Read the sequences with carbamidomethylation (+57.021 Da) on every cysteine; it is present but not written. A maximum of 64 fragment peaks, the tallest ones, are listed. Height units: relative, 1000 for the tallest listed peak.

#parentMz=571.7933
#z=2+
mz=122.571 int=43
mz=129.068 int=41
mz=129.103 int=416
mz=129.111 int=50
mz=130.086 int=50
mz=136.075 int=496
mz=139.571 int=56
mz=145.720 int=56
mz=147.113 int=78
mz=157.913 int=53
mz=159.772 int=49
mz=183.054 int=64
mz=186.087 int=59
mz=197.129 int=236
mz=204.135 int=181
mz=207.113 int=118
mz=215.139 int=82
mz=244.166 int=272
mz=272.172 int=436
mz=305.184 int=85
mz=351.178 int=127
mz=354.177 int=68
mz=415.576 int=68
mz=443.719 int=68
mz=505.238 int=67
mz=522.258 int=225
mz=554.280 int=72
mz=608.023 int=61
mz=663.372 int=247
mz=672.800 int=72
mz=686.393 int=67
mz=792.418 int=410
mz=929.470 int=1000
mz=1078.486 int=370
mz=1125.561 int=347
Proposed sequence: VNHEGSLTTGK - confident, 99%
Formula: C47H79N15O18
Calculated mass: 1141.5728 Da
Mass error: -0.6 ppm
Measured neutral mass: 1141.572 Da
Residues whose order the peaks leave open: G5-T8
Explained peaks:
mz,ion
129.103,y(1)-H2O
130.086,y(1)-NH3
147.113,y(1)
204.135,y(2)
305.184,y(3)
351.178,b(3)
522.258,y(10)^2
663.372,y(7)
792.418,y(8)
929.470,y(9)

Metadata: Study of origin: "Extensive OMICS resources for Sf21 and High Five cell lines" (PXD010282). Species listed for the study: Spodoptera frugiperda and Trichoplusia ni. Conditions of this sample: strain: High Five; material: cells; extract: tryptic peptides, high pH reversed-phase prefractionated; method: MaxQuant Andromeda peak list, HCD FTMS. Peptides were generated by digestion with trypsin. These are deconvoluted peaks, so an ion of higher charge, the precursor included, can appear at its 1+ m/z.